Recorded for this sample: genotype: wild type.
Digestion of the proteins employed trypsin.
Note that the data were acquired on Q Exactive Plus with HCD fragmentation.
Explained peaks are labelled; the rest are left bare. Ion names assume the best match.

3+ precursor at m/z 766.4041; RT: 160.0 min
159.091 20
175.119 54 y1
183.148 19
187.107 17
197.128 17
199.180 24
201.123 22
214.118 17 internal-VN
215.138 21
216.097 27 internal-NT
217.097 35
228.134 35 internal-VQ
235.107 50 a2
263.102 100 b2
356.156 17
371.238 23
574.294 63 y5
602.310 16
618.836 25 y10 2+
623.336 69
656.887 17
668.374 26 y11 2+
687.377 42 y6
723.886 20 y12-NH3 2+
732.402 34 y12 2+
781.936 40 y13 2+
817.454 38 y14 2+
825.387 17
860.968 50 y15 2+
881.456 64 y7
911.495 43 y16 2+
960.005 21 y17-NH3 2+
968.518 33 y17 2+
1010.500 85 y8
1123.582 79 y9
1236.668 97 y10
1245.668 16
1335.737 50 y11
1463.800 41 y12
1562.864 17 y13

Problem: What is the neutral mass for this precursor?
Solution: Result 2296.190 Da; calc: (m/z − 1.00728) × 3.

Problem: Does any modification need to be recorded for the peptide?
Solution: Yes. Present: carbamidomethylation on H14.

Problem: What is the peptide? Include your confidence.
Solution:
#1 FDVNTSAVQVLIEH[+57.0215]IGNLDR	good, 90%

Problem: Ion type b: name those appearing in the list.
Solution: b2.

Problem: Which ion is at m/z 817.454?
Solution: m/z: 817.454 | Ion: y14 2+ | Description: the last 14 residues (AVQVLIEHIGNLDR), charge 2+

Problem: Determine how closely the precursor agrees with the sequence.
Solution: The theoretical m/z is 766.4010, which gives an error of +4.0 ppm.